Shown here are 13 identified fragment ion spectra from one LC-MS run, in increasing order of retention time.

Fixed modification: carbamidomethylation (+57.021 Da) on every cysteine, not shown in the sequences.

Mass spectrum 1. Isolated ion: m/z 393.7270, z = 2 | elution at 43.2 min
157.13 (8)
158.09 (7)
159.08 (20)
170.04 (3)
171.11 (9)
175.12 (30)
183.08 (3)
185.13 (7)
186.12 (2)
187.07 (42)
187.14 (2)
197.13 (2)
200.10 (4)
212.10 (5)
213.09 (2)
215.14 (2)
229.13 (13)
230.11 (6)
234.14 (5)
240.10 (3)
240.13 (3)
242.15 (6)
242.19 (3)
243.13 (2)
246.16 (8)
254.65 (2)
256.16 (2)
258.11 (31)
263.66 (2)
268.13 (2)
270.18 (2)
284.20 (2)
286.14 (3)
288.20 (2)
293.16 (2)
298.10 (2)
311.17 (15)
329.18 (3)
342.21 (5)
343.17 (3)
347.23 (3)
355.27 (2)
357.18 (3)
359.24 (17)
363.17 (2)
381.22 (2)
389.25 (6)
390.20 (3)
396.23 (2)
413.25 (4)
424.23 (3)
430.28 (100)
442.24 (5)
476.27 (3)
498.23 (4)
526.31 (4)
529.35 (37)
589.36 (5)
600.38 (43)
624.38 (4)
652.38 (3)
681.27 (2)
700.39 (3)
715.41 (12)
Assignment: ADAVALAR - 0.90 / ADAVAIAR - 0.10
The sequence fits with Ile and with Leu.
Assignments, assuming the first:
175.12,y1
246.16,y2
359.24,y3
430.28,y4
529.35,y5
600.38,y6
715.41,y7
187.07,b2
258.11,b3
357.18,b4
158.09,y1-17
229.13,y2-17
342.21,y3-17
413.25,y4-17
240.10,b3-18
159.08,a2
230.11,a3
329.18,a4
157.13,int(AL-28)
171.11,int(AV)
185.13,int(AL)
242.15,int(AVA)
256.16,int(ALA)
284.20,int(VAL)
286.14,int(DAV)
Looks chimeric with: EGRVPLHTLR, charge 3, m/z 393.23; its peaks: y2 288.20, b3 343.17, y3 389.25, b4 442.24, y4 526.31, b6 652.38

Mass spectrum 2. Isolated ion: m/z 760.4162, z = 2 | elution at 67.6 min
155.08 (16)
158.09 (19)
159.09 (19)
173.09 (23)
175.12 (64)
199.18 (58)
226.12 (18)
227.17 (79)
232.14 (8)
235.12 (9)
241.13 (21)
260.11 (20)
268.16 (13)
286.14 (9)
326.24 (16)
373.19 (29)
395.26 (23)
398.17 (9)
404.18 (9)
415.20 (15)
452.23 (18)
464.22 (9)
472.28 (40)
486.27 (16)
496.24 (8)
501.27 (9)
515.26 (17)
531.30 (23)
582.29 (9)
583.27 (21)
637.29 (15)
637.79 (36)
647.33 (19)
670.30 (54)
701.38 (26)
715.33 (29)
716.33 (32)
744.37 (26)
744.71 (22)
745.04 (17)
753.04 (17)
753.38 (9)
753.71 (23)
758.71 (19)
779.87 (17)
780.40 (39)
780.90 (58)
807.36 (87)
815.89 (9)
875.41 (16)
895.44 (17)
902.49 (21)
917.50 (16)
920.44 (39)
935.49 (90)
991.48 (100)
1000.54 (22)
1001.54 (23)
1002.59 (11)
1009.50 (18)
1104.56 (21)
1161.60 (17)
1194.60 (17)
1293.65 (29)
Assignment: IIVCVPHGATPVEK - 0.90
Assignments:
472.28,y4
701.38,y7
935.49,y9
1293.65,y12
647.33,y12(2+)
227.17,b2
326.24,b3
486.27,b4
199.18,a2
464.22,int(PHGAT)

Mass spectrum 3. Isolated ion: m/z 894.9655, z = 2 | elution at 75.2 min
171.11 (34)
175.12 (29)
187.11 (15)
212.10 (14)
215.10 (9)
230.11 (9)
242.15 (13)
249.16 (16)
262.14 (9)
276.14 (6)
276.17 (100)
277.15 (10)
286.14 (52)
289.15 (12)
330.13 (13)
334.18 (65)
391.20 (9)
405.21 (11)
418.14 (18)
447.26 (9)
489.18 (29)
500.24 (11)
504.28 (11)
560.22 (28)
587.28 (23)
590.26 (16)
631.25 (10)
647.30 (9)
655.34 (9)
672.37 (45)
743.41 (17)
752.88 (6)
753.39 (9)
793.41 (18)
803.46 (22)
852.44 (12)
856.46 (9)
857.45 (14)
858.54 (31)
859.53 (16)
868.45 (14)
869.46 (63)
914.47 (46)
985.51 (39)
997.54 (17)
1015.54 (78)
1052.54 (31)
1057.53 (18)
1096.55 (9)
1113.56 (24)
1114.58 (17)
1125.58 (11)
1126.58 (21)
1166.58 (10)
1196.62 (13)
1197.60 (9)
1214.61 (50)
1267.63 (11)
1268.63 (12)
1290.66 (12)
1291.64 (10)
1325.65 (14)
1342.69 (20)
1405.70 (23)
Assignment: AVYLQTQAGNAPALDTR - 0.99
Assignments:
175.12,y1
276.17,y2
391.20,y3
504.28,y4
672.37,y6
743.41,y7
857.45,y8
914.47,y9
985.51,y10
1113.56,y11
1342.69,y13
171.11,b2
334.18,b3
447.26,b4
1214.61,b12
655.34,y6-17
1096.55,y11-17
1325.65,y13-17
1196.62,b12-18
1197.60,b12-17
1267.63,b13-18
1268.63,b13-17
212.10,int(QT-18)
230.11,int(QT)
242.15,int(LQ)
249.16,int(YL-28)
277.15,int(YL)
405.21,int(YLQ)

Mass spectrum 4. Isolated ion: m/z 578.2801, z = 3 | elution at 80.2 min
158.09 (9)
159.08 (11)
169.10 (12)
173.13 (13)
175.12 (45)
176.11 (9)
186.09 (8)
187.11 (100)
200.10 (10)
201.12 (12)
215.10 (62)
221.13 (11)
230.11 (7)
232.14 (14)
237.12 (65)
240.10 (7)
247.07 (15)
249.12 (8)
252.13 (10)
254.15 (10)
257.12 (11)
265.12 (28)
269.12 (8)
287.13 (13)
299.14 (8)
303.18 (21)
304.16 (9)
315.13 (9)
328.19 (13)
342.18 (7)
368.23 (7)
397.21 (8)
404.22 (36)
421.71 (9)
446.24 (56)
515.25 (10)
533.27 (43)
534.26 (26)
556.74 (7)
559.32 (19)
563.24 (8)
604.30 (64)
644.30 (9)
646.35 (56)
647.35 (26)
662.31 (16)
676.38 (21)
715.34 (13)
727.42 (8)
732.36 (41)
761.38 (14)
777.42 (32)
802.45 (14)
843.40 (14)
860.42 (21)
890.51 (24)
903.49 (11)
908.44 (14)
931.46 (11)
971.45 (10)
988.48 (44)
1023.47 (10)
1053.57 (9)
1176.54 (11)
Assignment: DVLSAAGMGAQQAETAGR - 0.99
Assignments:
175.12,y1
232.14,y2
303.18,y3
404.22,y4
533.27,y5
604.30,y6
732.36,y7
860.42,y8
931.46,y9
988.48,y10
1176.54,y12
215.10,b2
328.19,b3
158.09,y1-17
515.25,y5-18
715.34,y7-17
843.40,y8-17
421.71,y8-18(2+)
971.45,y10-17
397.21,b4-18
187.11,a2
159.08,int(SA)
173.13,int(LS-28)
200.10,int(AQ)
201.12,int(LS)
230.11,int(SAA)
257.12,int(QQ)
287.13,int(SAAG)

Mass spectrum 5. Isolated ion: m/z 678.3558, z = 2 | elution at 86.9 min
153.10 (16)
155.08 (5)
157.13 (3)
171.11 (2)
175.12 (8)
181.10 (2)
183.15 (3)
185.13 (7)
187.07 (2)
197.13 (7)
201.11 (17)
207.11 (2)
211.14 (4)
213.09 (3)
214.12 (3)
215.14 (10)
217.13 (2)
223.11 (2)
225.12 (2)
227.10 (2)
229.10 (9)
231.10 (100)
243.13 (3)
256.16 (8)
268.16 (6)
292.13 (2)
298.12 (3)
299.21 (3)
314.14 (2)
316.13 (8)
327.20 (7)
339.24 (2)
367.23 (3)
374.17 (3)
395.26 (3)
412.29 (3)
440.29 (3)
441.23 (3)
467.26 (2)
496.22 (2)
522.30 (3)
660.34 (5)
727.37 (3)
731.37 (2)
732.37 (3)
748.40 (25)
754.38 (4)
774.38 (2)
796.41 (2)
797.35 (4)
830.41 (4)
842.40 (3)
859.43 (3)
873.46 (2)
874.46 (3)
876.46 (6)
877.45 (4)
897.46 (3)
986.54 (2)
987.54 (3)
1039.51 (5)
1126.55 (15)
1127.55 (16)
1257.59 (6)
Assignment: LAAALGTSETPLPD - 0.90
Assignments:
231.10,y2
441.23,y4
185.13,b2
256.16,b3
327.20,b4
440.29,b5
213.09,y2-18
897.46,b10-18
157.13,a2
299.21,a4
412.29,a5
214.12,int(AAA)

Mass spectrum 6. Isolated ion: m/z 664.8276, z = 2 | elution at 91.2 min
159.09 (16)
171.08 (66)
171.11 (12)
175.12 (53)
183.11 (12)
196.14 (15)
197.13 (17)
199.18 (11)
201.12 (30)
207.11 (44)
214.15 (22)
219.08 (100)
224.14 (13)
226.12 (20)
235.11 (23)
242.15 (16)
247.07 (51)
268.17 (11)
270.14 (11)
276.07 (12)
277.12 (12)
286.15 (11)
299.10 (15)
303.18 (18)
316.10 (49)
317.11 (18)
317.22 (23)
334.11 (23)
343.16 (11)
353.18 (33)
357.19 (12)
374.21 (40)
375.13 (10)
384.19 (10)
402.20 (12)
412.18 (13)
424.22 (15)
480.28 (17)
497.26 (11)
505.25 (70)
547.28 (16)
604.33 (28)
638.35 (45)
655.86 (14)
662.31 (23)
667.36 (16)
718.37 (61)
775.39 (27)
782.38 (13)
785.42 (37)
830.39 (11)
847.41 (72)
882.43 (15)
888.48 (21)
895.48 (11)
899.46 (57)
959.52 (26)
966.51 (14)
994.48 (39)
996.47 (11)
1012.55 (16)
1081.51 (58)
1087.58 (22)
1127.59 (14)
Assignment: GGSDLNFGTYGLK - 0.99
Assignments:
317.22,y3
480.28,y4
638.35,y6
785.42,y7
899.46,y8
1012.55,y9
317.11,b4
882.43,y8-17
299.10,b4-18
412.18,b5-18
Looks chimeric with: DMSFENVMAQR, charge 2, m/z 664.29; its peaks: y1 175.12, b2 247.07, y2 303.18, b3 334.11, y3 374.21, y4 505.25, y5 604.33, y6 718.37, y7 847.41, y8 994.48, y9 1081.51

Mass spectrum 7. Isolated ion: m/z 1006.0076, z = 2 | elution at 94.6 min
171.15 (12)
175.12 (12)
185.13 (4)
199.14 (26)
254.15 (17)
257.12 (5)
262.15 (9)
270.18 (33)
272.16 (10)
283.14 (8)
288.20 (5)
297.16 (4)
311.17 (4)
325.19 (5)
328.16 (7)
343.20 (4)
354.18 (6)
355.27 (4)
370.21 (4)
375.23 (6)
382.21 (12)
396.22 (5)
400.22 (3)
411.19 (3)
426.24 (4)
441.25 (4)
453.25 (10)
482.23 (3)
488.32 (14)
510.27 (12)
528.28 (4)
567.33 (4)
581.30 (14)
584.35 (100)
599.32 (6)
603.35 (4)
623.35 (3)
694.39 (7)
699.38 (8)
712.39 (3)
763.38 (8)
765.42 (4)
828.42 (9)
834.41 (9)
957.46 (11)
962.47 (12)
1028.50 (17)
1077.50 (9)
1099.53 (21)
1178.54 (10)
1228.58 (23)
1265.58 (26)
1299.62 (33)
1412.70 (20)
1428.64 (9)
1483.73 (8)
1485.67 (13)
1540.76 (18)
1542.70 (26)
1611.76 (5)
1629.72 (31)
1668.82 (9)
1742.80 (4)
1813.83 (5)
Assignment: ATVAGAGALAEAAEEDPAQLR - 0.99
Assignments:
175.12,y1
288.20,y2
584.35,y5
699.38,y6
828.42,y7
957.46,y8
1028.50,y9
1099.53,y10
1228.58,y11
1299.62,y12
1412.70,y13
1483.73,y14
1540.76,y15
1668.82,y17
272.16,b3
343.20,b4
400.22,b5
528.28,b7
599.32,b8
712.39,b9
567.33,y5-17
254.15,b3-18
325.19,b4-18
382.21,b5-18
453.25,b6-18
510.27,b7-18
581.30,b8-18
694.39,b9-18
765.42,b10-18
185.13,int(AL)
257.12,int(AGAG)
297.16,int(PAQ)
Looks chimeric with: VVALSGGYSTDQACDLLSR, charge 2, m/z 1006.49; its peaks: b2 199.14, y2 262.15, b3 270.18, y3 375.23, y4 488.32, y5 603.35, y6 763.38, y7 834.41, y8 962.47, y9 1077.50, y10 1178.54, y11 1265.58, y12 1428.64, y13 1485.67, y15 1629.72, y16 1742.80, y17 1813.83

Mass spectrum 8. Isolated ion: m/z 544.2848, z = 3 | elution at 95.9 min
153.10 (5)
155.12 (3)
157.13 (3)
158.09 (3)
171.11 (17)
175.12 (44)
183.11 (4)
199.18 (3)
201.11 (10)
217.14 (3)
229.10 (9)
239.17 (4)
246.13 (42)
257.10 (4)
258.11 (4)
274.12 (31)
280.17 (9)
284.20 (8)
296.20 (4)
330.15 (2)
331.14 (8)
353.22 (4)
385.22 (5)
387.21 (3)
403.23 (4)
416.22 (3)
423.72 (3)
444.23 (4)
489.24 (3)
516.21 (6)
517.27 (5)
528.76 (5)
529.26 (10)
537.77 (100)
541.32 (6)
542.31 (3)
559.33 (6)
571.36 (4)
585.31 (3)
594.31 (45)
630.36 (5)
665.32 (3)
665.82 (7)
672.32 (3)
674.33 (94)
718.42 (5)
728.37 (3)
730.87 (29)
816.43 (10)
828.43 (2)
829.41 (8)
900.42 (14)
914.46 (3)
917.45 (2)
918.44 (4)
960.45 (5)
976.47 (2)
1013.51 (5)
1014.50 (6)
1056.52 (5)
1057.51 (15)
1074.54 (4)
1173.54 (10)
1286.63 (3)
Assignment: GLICLPMTADRIDR - 0.99
Assignments:
175.12,y1
403.23,y3
559.33,y4
280.17,y4(2+)
423.72,y7(2+)
489.24,y8(2+)
1074.54,y9
537.77,y9(2+)
594.31,y10(2+)
674.33,y11(2+)
730.87,y12(2+)
171.11,b2
284.20,b3
444.23,b4
158.09,y1-17
385.22,y3-18
541.32,y4-18
728.37,y6-17
828.43,y7-18
829.41,y7-17
960.45,y8-17
1056.52,y9-18
1057.51,y9-17
528.76,y9-18(2+)
529.26,y9-17(2+)
585.31,y10-18(2+)
665.32,y11-18(2+)
665.82,y11-17(2+)
153.10,b2-18
201.11,int(PM-28)
229.10,int(PM)
246.13,int(IC-28)
274.12,int(IC)
330.15,int(PMT)
387.21,int(LIC)
516.21,int(PMTAD)

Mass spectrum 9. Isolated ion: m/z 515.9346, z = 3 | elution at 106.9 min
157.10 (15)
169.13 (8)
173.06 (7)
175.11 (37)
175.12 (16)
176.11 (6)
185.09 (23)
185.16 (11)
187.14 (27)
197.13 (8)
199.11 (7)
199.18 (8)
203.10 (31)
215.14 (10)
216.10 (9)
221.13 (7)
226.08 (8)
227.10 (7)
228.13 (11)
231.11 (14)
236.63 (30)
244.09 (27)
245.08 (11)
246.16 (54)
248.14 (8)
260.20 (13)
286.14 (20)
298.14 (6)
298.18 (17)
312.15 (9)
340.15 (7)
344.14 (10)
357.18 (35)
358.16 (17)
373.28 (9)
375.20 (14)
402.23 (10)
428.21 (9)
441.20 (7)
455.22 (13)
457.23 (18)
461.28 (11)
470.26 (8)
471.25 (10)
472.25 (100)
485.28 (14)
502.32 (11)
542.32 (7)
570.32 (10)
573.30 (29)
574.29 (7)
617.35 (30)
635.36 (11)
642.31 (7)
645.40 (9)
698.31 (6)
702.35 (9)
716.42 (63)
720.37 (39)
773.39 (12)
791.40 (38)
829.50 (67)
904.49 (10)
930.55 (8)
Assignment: GDIINELAFTPEAR - 0.99
Assignments:
175.12,y1
246.16,y2
375.20,y3
472.25,y4
236.63,y4(2+)
573.30,y5
720.37,y6
791.40,y7
904.49,y8
574.29,y10(2+)
173.06,b2
286.14,b3
642.31,b6
455.22,y4-17
702.35,y6-18
773.39,y7-18
298.14,int(PEA)
357.18,int(INE)
428.21,int(NELA)
470.26,int(IINE)
Looks chimeric with: TTLVDELLK, charge 2, m/z 516.30; its peaks: b2 203.10, y2 260.20, y3 373.28, y4 502.32, y5 617.35, y6 716.42, y7 829.50, y8 930.55

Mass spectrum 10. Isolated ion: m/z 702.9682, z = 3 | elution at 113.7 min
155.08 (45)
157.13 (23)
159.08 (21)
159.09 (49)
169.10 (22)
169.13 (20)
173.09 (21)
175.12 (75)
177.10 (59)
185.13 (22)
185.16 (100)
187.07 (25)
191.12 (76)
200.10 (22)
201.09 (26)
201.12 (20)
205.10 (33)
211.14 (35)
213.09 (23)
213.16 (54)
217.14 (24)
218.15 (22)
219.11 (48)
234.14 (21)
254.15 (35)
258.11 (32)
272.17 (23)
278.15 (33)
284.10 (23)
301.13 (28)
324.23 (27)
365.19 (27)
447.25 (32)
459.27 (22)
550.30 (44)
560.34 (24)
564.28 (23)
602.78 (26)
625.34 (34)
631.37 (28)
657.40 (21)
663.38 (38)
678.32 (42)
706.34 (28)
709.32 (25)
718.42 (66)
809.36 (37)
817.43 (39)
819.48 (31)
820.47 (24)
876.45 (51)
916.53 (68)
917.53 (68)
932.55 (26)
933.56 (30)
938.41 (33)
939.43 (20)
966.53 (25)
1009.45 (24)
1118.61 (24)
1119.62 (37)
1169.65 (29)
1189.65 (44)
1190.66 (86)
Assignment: WNFFDGTTEAEMNAQMSK - 0.90
Assignments:
234.14,y2
365.19,y3
564.28,y5
678.32,y6
809.36,y7
938.41,y8
1009.45,y9
301.13,b2
284.10,b2-17
159.09,immonium W

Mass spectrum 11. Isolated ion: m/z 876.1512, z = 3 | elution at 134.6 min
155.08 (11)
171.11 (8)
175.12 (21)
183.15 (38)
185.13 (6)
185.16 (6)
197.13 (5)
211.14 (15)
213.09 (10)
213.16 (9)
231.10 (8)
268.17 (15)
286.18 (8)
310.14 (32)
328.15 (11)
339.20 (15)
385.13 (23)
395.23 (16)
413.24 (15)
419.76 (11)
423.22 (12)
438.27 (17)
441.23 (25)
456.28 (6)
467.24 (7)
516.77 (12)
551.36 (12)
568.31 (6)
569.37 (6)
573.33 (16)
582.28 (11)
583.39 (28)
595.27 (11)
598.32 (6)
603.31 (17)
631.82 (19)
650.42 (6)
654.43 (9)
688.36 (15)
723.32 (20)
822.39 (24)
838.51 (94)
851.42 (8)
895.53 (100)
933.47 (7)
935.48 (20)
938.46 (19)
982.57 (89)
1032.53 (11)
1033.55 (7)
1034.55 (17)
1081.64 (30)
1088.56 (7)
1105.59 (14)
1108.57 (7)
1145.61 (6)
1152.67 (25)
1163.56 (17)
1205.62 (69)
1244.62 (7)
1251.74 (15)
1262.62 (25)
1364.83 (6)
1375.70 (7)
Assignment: ETPIPDGDPLQVIVAVSGPSAPVLVR - 0.99
Assignments:
175.12,y1
583.39,y5
654.43,y6
838.51,y8
419.76,y8(2+)
895.53,y9
982.57,y10
1081.64,y11
1152.67,y12
1251.74,y13
1364.83,y14
231.10,b2
328.15,b3
441.23,b4
1163.56,b11
1262.62,b12
1375.70,b13
213.09,b2-18
310.14,b3-18
423.22,b4-18
1244.62,b12-18
413.24,a4
155.08,int(GP)
171.11,int(VA)
183.15,int(PI-28)
185.16,int(VI-28)
197.13,int(PV)
211.14,int(PI)
213.16,int(VI)
268.17,int(APV)
339.20,int(PLQ)
385.13,int(PDGD)
438.27,int(PLQV)
551.36,int(PLQVI)
595.27,int(PIPDGD)
650.42,int(PLQVIV)

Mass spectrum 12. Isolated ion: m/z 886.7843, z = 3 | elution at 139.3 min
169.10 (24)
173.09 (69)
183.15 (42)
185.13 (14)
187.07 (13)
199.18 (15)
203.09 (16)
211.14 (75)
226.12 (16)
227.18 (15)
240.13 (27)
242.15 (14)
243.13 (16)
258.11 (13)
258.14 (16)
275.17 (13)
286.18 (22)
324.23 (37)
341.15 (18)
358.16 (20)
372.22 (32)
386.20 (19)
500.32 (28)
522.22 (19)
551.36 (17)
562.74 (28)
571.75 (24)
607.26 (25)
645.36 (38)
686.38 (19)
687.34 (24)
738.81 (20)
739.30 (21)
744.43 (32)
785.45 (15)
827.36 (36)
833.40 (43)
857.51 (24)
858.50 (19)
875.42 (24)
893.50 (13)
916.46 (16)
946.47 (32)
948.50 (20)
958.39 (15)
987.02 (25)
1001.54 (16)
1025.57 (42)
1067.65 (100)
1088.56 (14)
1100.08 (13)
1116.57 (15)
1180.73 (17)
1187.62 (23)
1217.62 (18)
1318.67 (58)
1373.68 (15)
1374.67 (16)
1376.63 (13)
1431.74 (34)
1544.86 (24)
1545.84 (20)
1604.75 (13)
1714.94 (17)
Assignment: APQDTDAGSTTTANM(ox)LPLIVGAIEQK - 0.90
Assignments:
275.17,y2
645.36,y6
744.43,y7
857.51,y8
1067.65,y10
1180.73,y11
1714.94,y16
169.10,b2
258.14,y2-17
386.20,y3-18
242.15,int(GAI)
324.23,int(LPL)
341.15,int(PQD)
551.36,int(PLIVGA)
Looks chimeric with: TALEDASSVAGLLITTEAMVADKPQK, charge 3, m/z 887.13; its peaks: b2 173.09, b3 286.18, y3 372.22, y4 500.32, y6 686.38, y7 785.45, y10 1116.57, y11 1217.62, y12 1318.67, y13 1431.74

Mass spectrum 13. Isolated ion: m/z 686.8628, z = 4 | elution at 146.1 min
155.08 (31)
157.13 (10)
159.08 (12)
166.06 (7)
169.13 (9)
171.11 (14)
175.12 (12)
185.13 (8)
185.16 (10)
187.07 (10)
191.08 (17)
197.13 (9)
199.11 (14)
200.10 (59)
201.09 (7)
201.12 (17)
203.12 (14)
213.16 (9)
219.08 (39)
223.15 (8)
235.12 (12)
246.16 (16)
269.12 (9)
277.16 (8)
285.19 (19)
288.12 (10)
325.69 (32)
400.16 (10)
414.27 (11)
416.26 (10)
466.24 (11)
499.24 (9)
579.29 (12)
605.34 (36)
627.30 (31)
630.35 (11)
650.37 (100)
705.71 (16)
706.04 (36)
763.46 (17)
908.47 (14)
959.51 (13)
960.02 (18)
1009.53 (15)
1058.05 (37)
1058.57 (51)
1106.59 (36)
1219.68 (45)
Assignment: AGALSMVPTTSSATHLIDEVLPHLAGR - 0.90
Assignments:
175.12,y1
416.26,y4
277.16,y5(2+)
650.37,y6
325.69,y6(2+)
763.46,y7
1106.59,y10
1219.68,y11
1009.53,y19(2+)
1058.05,y20(2+)
705.71,y20(3+)
200.10,b3
157.13,int(AL-28)
159.08,int(SA)
169.13,int(VP-28)
171.11,int(PT-28)
185.13,int(AL)
185.16,int(VL-28)
191.08,int(SM-28)
197.13,int(VP)
199.11,int(PT)
201.12,int(LS)
213.16,int(VL)
219.08,int(SM)
235.12,int(PH)
706.04,y20(3+) iso1

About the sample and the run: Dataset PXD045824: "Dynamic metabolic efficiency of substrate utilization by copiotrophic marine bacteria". Species in the dataset: Alteromonas macleodii and Ruegeria pomeroyi DSS-3. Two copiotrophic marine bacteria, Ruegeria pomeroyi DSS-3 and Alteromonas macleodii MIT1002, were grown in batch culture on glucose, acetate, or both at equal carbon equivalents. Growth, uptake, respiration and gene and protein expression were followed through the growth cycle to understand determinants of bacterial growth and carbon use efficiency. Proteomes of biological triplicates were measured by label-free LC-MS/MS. Conditions of this sample: strain: DSS-3; material: cells; medium: acetate. Proteolysis was carried out with trypsin. Instrument | Orbitrap Fusion.